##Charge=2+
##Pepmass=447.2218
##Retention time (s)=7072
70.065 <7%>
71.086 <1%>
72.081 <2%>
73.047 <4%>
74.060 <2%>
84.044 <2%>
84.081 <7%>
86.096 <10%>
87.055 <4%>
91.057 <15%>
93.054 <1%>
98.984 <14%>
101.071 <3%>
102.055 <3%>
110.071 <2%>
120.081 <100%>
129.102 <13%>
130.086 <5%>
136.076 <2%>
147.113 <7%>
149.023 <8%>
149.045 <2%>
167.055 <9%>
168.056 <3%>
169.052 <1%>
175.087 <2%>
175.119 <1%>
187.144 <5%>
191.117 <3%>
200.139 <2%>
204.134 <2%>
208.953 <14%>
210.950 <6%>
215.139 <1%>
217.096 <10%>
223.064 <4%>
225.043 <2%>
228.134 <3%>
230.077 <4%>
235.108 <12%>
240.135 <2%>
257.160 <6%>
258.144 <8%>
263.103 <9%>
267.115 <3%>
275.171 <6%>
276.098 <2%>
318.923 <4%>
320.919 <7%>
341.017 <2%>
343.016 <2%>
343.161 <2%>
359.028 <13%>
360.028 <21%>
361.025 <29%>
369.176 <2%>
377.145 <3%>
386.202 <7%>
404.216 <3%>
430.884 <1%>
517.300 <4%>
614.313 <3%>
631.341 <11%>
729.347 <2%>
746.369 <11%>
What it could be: {"FDNLEQK": "99%"}
Elemental formula: C39H60N10O14 | Calculated monoisotopic mass: 892.4290 Da | Error: +0.0 ppm | Intensity explained: 54% | Bond coverage: 6 of 6 | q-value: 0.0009 | Species: Helicobacter pylori | Precursor neutral mass: 892.429 Da
Annotation:
| m/z | ion |
|---|---|
| 84.044 | immonium E-H2O |
| 84.081 | immonium K-NH3 |
| 86.096 | immonium L/I |
| 87.055 | immonium N |
| 101.071 | immonium Q |
| 102.055 | immonium E |
| 120.081 | immonium F |
| 129.102 | y1-H2O |
| 130.086 | y1-NH3 |
| 147.113 | y1 |
| 200.139 | NL-CO internal |
| 228.134 | NL internal |
| 230.077 | DN internal |
| 235.108 | a2 |
| 257.160 | y2-H2O |
| 258.144 | y2-NH3 |
| 263.103 | b2 |
| 275.171 | y2 |
| 343.161 | DNL internal |
| 377.145 | b3 |
| 386.202 | y3-H2O |
| 404.216 | y3 |
| 517.300 | y4 |
| 614.313 | y5-NH3 |
| 631.341 | y5 |
| 729.347 | y6-NH3 |
| 746.369 | y6 |

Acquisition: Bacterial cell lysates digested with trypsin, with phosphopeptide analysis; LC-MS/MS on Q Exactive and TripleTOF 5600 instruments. Proteins were digested with trypsin.